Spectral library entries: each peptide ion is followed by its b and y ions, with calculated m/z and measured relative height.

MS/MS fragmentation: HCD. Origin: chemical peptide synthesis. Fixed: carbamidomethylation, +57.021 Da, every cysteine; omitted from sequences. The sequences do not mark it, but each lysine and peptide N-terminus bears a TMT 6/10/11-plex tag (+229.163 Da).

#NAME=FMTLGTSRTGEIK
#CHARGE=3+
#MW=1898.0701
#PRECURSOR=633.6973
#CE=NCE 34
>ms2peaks
    [376.276, 10000] [y1]
    [377.239, 4866] [b1]
    [489.360, 8379] [y2]
    [508.279, 2703] [b2]
    [510.306, 1621] [y7 2+]
    [562.310, 5405] [b8 2+]
    [589.341, 2433] [y9 2+]
    [609.327, 4324] [b3]
    [612.834, 540] [b9 2+]
    [618.402, 1621] [y3]
    [645.883, 2433] [y10 2+]
    [675.424, 5137] [y4]
    [696.406, 4595] [y11 2+]
    [705.866, 5674] [b11 2+]
    [722.411, 2703] [b4]
    [761.927, 8379] [y12 2+]
    [776.472, 5137] [y5]
    [779.432, 2974] [b5]
    [880.480, 1621] [b6]
    [967.512, 1081] [b7]

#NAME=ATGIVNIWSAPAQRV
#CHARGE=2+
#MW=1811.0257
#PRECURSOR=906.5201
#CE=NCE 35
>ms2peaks
    [274.187, 900] [y2]
    [301.207, 7798] [b1]
    [402.255, 4299] [b2]
    [459.276, 6899] [b3]
    [570.336, 4700] [y5]
    [572.361, 9199] [b4]
    [641.373, 2000] [y6]
    [671.429, 5498] [b5]
    [728.405, 3701] [y7]
    [785.472, 10000] [b6]
    [847.981, 2700] [b14 2+]
    [898.556, 7700] [b7]
    [914.484, 6602] [y8]
    [1027.568, 2100] [y9]
    [1084.635, 1899] [b8]
    [1141.611, 6001] [y10]
    [1171.667, 2000] [b9]
    [1240.680, 4500] [y11]
    [1242.704, 1600] [b10]
    [1353.764, 600] [y12]
    [1410.794, 2800] [b12]
    [1511.833, 3501] [y14]

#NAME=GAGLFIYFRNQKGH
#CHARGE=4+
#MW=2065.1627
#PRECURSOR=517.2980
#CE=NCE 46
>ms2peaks
    [120.081, 10000] [Imm-F]
    [156.077, 3000] [y1]
    [213.098, 600] [y2]
    [287.192, 700] [b1]
    [358.229, 2200] [b2]
    [415.250, 9902] [b3]
    [484.783, 300] [y6 2+]
    [528.334, 7598] [b4]
    [558.317, 800] [y7 2+]
    [570.356, 400] [y3]
    [627.863, 900] [b9 2+]
    [639.849, 2000] [y8 2+]
    [675.403, 2600] [b5]
    [696.391, 500] [y9 2+]
    [698.415, 200] [y4]
    [769.925, 100] [y10 2+]
    [788.487, 300] [b6]
    [812.458, 300] [y5]

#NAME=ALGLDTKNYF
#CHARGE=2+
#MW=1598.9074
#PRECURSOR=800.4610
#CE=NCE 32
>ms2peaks
    [166.086, 34] [y1]
    [301.207, 192] [b1]
    [414.291, 139] [b2]
    [471.313, 71] [b3]
    [579.368, 124] [b7 2+]
    [584.397, 60] [b4]
    [636.390, 192] [b8 2+]
    [699.424, 308] [b5]
    [717.922, 376] [b9 2+]
    [800.450, 10000] [y4]
    [901.498, 323] [y5]
    [1016.525, 71] [y6]
    [1129.609, 45] [y7]
    [1186.631, 184] [y8]
    [1299.715, 169] [y9]

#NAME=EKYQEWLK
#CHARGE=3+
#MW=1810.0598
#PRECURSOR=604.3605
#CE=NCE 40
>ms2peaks
    [358.739, 2200] [b2 2+]
    [359.213, 4299] [b1]
    [376.276, 10000] [y1]
    [440.271, 2300] [b3 2+]
    [489.360, 7598] [y2]
    [504.300, 4500] [b4 2+]
    [568.821, 7900] [b5 2+]
    [661.861, 1700] [b6 2+]
    [675.439, 4800] [y3]
    [716.471, 1700] [b2]
    [718.403, 600] [b7 2+]
    [726.934, 700] [y7 2+]
    [804.482, 2700] [y4]
    [879.534, 1100] [b3]
    [932.540, 1200] [y5]
    [1007.593, 1200] [b4]
    [1095.604, 1500] [y6]
    [1136.635, 1899] [b5]
    [1322.714, 300] [b6]